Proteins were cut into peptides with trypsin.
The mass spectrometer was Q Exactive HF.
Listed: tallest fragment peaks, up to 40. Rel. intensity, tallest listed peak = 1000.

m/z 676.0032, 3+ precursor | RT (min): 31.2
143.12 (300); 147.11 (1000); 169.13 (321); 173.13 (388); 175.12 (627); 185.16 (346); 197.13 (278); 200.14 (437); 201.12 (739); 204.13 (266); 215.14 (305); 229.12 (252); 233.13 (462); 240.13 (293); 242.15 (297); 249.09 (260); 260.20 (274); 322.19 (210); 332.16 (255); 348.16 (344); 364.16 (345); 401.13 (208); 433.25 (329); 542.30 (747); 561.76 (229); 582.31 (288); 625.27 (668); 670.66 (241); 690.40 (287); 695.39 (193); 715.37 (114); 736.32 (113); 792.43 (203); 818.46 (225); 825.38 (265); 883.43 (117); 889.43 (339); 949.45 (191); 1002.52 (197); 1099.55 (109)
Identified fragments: 147.11 [y1], 625.27 [y6], 233.13 [a2], 364.16 [y3], 582.31 [b5], 197.13 [b2-CH4SO], 204.13 [y2], 332.16 [b3], 322.19 [int. LAH], 695.39 [b6], 883.43 [y16^2]
Best match: M(ox)LAHLLKYDTAQGGFC(cam)GK - probable
PTMs: oxidation on M1 and carbamidomethylation on C16 | Formula: C89H140N24O26S2 | Calculated monoisotopic mass: 2024.9812 Da | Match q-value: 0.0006